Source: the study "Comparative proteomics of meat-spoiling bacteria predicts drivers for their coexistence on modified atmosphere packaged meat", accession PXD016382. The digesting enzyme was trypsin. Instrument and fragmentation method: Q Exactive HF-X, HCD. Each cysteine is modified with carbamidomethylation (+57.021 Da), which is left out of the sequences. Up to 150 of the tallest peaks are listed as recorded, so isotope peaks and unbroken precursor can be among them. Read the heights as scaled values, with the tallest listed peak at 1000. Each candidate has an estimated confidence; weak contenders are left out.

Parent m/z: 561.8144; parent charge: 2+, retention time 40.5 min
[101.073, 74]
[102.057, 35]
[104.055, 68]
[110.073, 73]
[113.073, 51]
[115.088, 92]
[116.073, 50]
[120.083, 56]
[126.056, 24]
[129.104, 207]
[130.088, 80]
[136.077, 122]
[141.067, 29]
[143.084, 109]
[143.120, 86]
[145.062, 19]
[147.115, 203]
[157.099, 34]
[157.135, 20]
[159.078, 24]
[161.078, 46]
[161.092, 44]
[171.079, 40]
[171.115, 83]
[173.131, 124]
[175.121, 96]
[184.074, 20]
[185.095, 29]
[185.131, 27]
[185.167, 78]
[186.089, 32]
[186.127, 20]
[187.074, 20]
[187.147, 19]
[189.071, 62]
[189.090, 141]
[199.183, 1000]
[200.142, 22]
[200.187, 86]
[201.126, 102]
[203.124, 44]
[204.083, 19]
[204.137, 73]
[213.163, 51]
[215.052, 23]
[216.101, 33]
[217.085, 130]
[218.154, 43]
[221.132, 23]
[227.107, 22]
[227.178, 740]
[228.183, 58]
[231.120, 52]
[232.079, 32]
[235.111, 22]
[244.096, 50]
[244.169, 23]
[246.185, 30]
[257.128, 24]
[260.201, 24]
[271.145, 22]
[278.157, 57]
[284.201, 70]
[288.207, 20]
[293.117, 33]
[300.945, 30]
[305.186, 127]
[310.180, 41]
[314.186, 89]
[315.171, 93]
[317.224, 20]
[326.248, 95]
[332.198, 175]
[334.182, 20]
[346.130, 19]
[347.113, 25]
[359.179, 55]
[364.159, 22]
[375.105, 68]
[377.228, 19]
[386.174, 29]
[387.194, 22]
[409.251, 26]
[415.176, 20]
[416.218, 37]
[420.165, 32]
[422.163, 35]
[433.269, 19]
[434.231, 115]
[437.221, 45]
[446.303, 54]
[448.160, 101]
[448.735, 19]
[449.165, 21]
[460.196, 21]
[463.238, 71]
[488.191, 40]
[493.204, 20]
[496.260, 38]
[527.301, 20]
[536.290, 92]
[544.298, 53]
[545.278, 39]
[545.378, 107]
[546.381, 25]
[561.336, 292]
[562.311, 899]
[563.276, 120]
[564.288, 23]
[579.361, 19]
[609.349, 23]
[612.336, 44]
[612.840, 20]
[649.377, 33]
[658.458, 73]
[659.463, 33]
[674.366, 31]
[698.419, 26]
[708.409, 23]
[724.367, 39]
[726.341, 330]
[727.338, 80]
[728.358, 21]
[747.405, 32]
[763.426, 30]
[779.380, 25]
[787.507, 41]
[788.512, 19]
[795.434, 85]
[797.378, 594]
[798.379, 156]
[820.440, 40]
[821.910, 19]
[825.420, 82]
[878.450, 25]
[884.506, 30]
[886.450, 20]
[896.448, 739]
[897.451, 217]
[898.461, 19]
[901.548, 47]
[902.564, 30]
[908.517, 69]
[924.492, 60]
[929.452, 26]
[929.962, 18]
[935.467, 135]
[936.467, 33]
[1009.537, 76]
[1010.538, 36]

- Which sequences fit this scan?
  LLVAYEESAK (secure, 99%)

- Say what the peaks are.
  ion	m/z
y1	147.115
y2	218.154
y3	305.186
y4	434.231
y6	726.341
y7	797.378
y8	896.448
y9	1009.537
b2	227.178
b3	326.248
y1-H2O	129.104
y1-NH3	130.088
y2-H2O	200.142
y2-NH3	201.126
y4-H2O	416.218
a2	199.183
SA-H2O internal	141.067
VA-CO internal	143.120
SA internal	159.078
VA internal	171.115
LV-CO internal	185.167
ES-CO internal	189.090
LV internal	213.163
ES internal	217.085
AY internal	235.111
LVA internal	284.201
YE internal	293.117
VAY internal	334.182
EES internal	346.130
AYE internal	364.159
YEE internal	422.163
Imm-E	102.057
Imm-Y	136.077
a2 iso1	200.187
b2 iso1	228.183
y7 iso1	798.379
y8 iso1	897.451
y8 iso2	898.461
y9 iso1	1010.538

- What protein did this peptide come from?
  Ribosomal RNA small subunit methyltransferase E (RAK27_05045, A0AAW9JQZ2, Carnobacterium maltaromaticum), residues 169 to 178.